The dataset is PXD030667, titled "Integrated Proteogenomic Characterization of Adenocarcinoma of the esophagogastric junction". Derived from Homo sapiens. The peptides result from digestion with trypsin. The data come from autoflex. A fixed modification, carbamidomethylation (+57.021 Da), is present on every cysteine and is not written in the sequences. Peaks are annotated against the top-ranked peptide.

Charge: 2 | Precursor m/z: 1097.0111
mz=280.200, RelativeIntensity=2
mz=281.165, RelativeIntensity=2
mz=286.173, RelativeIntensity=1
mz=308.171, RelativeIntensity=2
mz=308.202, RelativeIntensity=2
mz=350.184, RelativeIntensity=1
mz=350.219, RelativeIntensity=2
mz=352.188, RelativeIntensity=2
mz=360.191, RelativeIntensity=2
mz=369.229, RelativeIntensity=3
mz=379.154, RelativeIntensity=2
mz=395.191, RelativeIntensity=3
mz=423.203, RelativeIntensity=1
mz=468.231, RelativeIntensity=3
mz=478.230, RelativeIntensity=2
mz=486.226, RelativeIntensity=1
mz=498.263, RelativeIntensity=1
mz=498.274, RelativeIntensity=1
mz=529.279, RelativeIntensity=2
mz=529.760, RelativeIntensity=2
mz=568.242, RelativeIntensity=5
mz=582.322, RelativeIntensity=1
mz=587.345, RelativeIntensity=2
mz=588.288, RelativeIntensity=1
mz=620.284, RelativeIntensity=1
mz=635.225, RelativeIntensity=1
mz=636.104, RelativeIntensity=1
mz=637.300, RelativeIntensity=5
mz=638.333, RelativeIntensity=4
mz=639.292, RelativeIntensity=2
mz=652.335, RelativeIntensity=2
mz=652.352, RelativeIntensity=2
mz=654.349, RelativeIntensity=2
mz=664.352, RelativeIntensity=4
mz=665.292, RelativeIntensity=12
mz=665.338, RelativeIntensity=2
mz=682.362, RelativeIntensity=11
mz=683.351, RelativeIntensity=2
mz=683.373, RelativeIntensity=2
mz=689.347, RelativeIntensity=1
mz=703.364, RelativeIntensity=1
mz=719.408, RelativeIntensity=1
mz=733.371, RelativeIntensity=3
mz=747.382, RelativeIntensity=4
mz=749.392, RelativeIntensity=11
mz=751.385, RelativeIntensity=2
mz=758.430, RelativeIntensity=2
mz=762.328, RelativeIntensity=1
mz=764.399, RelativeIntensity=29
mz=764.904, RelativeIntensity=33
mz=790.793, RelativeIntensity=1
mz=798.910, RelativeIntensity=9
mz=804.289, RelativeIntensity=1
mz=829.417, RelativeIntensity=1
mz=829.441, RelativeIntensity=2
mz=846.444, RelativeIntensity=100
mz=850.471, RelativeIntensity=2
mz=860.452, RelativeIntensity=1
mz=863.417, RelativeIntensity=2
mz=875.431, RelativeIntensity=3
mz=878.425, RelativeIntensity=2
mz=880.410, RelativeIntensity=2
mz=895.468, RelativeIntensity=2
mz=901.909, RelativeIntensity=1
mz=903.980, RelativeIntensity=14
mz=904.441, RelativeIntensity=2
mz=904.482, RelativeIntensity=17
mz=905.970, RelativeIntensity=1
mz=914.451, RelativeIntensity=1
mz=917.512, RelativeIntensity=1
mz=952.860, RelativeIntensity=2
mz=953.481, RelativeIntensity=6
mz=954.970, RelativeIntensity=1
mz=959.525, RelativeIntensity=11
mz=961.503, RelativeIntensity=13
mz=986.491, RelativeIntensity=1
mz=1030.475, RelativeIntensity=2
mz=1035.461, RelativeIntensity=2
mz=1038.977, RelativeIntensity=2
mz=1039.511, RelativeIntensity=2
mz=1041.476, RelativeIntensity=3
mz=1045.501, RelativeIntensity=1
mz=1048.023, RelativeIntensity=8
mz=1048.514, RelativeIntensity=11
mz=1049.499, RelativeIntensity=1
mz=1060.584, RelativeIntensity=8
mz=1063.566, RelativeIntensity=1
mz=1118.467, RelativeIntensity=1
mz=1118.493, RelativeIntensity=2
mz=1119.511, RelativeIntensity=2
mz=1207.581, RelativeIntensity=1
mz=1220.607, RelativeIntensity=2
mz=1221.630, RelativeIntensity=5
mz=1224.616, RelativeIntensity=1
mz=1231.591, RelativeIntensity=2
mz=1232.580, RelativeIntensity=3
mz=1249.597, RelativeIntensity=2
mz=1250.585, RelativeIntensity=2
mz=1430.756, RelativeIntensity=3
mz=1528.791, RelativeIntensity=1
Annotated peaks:
  369.229 y3
  478.230 int(PPGPE)
  498.263 y4
  568.242 b5-H3PO4
  652.335 y6
  665.292 b6-H3PO4
  682.362 int(PPLCTL)
  749.392 y7
  764.399 y14++
  764.904 y14++ iso1
  798.910 y15-H3PO4++
  829.417 y8-NH3
  846.444 y8
  875.431 b8-H3PO4
  903.980 y17-H3PO4++
  904.441 y16++
  904.482 y17-H3PO4++ iso1
  959.525 y9
  961.503 y18-H3PO4++
  1035.461 b9-H3PO4
  1048.023 parent-H3PO4++
  1060.584 y10
  1220.607 y11
  1249.597 b11-H3PO4
  1430.756 y13
Match: (+42.01)-MDPLS(+79.97)PPLCTLPPGPEPPR (prob. 99%)
Mods: acetylation on the N-terminus and phosphorylation on S5; Elemental formula: C94H150N23O31PS2; Calculated monoisotopic mass: 2192.0047 Da; Share of listed intensity explained: 66%; Bond coverage: 11 of 18; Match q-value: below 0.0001; Protein match: Protein PAXX (PAXX, Q9BUH6); Taxon: Homo sapiens; Precursor neutral mass: 2192.008 Da